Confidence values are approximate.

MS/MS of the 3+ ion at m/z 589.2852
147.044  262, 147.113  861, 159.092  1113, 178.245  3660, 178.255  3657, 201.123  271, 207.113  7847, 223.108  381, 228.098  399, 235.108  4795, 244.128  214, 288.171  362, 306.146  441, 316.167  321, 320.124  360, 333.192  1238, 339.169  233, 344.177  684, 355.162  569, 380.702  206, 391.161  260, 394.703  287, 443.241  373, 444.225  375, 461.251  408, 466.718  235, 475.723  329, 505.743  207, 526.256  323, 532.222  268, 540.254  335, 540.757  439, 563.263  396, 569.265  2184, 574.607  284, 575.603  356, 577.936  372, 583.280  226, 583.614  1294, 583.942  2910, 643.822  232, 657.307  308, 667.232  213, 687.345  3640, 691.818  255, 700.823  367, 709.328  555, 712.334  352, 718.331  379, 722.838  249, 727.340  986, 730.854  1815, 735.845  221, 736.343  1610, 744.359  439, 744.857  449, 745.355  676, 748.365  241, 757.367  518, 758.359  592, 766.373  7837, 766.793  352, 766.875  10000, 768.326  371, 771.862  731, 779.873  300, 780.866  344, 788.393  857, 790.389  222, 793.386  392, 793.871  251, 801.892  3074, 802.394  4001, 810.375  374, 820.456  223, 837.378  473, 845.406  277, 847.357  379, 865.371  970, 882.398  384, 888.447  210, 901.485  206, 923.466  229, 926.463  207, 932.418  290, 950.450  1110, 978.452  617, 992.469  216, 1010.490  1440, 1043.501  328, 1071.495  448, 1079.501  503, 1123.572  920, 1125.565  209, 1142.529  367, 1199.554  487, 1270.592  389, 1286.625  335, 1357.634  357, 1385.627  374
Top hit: no confident match

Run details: Biological source: Homo sapiens. The protease used was trypsin. The peptide ions were fragmented by HCD; the mass spectrometer was Orbitrap Fusion Lumos.